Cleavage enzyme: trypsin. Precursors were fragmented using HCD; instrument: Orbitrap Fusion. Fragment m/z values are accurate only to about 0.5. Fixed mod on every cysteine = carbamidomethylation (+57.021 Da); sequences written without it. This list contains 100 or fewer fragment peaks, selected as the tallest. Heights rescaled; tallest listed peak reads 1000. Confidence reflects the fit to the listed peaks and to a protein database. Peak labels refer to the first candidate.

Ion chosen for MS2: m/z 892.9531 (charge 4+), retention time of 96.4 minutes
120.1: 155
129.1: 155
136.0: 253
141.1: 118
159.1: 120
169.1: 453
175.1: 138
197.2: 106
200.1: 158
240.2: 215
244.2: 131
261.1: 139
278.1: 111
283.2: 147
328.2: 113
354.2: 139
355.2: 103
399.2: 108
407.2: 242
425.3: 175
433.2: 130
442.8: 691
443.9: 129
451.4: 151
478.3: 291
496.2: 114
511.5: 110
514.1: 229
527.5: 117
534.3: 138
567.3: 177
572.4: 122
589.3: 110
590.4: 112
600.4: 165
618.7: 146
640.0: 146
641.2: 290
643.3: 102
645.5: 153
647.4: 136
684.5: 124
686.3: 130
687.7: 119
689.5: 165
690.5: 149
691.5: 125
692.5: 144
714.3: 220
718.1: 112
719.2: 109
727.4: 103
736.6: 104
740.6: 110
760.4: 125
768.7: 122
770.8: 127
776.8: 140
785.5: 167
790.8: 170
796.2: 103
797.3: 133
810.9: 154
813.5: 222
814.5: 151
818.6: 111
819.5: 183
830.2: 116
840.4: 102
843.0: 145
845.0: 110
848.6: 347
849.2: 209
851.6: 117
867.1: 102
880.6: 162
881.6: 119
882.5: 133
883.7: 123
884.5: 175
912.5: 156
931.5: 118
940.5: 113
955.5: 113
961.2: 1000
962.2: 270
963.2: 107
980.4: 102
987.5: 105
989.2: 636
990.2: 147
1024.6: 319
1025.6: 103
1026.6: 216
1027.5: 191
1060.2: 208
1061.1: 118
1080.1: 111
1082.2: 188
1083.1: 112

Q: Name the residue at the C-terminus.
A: Lysine, written K.

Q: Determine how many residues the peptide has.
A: It contains 39 residues.

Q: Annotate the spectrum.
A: 442.8 -> b10++; 989.2 -> y19++; 848.6 -> y27+++; 1024.6 -> y20++; 813.5 -> b9; 714.3 -> b8; 1026.6 -> b12; 1060.2 -> y21++; 884.5 -> b10; 120.1 -> immonium F; 814.5 -> b9 isotope; 261.1 -> y3; 534.3 -> y6; 647.4 -> y7; 244.2 -> b2 or y3-NH3; 433.2 -> y5; 760.4 -> y8; 572.4 -> b6; 159.1 -> immonium W; 955.5 -> b11; 643.3 -> b7

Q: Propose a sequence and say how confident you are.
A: WGVSAAAAVAAAPAAGGAAAPAAEEKTEFDVILTGDGGK
Estimated probability: 98%

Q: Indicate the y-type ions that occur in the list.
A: y3, y5, y6, y7, y8, y19, y20, y21 and y27.

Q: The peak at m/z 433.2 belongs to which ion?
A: The signal at m/z 433.2 corresponds to y5, namely the last 5 residues (GDGGK), charge 1+.

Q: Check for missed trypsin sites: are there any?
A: 1 missed, following K26.